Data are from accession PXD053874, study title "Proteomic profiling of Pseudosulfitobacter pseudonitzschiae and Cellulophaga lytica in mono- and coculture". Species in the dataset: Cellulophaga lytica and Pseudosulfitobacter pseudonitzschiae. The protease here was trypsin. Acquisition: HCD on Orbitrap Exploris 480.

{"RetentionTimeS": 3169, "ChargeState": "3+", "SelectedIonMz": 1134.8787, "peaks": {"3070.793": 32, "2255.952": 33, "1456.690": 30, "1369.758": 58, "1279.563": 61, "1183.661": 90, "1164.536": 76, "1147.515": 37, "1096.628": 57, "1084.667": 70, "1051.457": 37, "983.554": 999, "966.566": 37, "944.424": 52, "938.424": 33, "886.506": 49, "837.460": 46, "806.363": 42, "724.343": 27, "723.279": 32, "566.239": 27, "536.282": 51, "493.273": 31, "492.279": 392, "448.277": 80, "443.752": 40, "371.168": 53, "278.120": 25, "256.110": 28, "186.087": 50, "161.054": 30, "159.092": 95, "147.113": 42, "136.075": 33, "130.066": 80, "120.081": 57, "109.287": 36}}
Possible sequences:
- NANATGFFNNIDWSGNYFWSLPPNNISTIK, probability 0.90
PTMs: none
Mass error: +1.1 ppm
Share of listed intensity explained: 77%
Bonds covered: 12 of 29
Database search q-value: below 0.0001
Organism: Cellulophaga lytica
Marked peaks: 147.11 -> y1, 448.28 -> y4, 886.51 -> y8, 443.75 -> y8++, 983.55 -> y9, 492.28 -> y9++, 1096.63 -> y10, 1183.66 -> y11, 1369.76 -> y12, 186.09 -> b2, 371.17 -> b4, 1051.46 -> b10, 1164.54 -> b11, 1279.56 -> b12, 1147.52 -> b11-NH3, 536.28 -> internal PPNNI, 120.08 -> imm F, 136.08 -> imm Y, 159.09 -> imm W